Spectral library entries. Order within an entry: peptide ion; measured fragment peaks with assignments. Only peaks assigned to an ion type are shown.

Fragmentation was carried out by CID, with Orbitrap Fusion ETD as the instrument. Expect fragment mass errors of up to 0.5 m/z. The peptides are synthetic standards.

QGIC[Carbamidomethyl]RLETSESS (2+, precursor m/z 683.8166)
409.17, 6.9 [y4] | 492.21, 5.7 [y5-H2O] | 510.26, 10.1 [y5] | 598.28, 5.5 [b5-NH3] | 631.50, 27.2 [b11^2+] | 639.30, 22.5 [y6] | 640.34, 7.4 [y6 13C] | 674.68, 100.0 [p-H2O^2+] | 711.25, 6.1 [b6-NH3] | 840.40, 14.1 [b7-NH3]
857.43, 12.4 [b7] | 941.46, 13.8 [b8-NH3] | 958.48, 8.5 [b8] | 1068.45, 5.2 [y9] | 1157.50, 11.5 [b10-NH3]
Match confidence: almost certain, 99%

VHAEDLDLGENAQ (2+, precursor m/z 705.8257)
501.22, 13.2 [y5-NH3] | 518.30, 27.0 [y5] | 631.28, 26.2 [y6] | 632.88, 45.2 [b12^2+] | 656.54, 13.4 [y12^2+] | 665.35, 23.2 [b6] | 696.61, 100.0 [p-H2O^2+] | 746.39, 13.2 [y7] | 780.35, 35.6 [b7] | 893.46, 78.4 [b8]
950.42, 19.6 [b9] | 1079.47, 35.8 [b10] | 1193.53, 31.6 [b11] | 1264.53, 63.6 [b12] | 1265.56, 14.6 [b12 13C]
Match confidence: almost certain, 99%